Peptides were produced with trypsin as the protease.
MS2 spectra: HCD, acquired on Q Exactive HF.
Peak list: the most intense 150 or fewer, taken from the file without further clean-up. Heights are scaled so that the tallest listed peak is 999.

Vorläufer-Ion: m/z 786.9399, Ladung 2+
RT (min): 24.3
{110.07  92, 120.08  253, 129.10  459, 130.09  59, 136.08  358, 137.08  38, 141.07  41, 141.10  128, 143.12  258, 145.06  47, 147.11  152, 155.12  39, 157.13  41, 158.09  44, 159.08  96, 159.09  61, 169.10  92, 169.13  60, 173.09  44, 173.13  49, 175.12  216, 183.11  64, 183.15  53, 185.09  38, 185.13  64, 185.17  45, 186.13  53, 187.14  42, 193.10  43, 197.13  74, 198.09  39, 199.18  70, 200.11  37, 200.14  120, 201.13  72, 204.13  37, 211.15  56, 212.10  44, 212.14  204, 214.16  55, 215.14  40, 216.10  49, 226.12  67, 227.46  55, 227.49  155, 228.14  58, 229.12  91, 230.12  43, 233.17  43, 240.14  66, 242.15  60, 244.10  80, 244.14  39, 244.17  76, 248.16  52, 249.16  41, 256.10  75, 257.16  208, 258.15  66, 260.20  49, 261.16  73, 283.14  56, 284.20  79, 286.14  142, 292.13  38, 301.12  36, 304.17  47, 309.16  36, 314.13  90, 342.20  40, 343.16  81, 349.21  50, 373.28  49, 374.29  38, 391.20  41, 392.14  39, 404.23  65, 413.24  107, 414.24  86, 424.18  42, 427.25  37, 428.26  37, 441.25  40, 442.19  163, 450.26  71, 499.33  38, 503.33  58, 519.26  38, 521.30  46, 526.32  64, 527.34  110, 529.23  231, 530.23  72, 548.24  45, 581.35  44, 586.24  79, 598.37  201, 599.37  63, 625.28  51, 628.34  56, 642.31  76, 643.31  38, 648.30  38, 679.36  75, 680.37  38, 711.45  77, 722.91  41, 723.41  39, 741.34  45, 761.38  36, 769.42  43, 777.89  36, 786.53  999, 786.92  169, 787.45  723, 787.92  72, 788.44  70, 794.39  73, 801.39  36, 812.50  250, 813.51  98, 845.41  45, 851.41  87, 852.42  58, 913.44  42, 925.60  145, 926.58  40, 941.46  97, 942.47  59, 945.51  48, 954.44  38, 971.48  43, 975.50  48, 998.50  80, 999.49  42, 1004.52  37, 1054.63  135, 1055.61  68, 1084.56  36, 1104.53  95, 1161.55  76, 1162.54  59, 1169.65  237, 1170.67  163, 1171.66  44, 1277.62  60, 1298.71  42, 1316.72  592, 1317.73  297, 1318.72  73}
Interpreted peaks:
| m/z | ion |
|---|---|
| 175.12 | y(1) |
| 598.37 | y(5) |
| 711.45 | y(6) |
| 812.50 | y(7) |
| 925.60 | y(8) |
| 1054.63 | y(9) |
| 1169.65 | y(10) |
| 1316.72 | y(11) |
| 722.91 | y(12)^2 |
| 257.16 | b(2) |
| 404.23 | b(3) |
| 519.26 | b(4) |
| 648.30 | b(5) |
| 761.38 | b(6) |
| 975.50 | b(8) |
| 158.09 | y(1)-NH3 |
| 581.35 | y(5)-NH3 |
| 1298.71 | y(11)-H2O |
| 240.14 | b(2)-NH3 |
| 845.41 | b(7)-NH3 |
| 391.20 | int. KFD |
| 392.14 | int. FDE |
| 120.08 | imm F |
| 723.41 | y(12)^2 13C |
| 813.51 | y(7) 13C |
| 1170.67 | y(10) 13C |
| 1317.73 | y(11) 13C |
Top candidate: (+57.02)-AKFDEITLPLVNR (65%); AK(+57.02)FDEITLPLVNR (5%)
Neutral mass: 1571.865 Da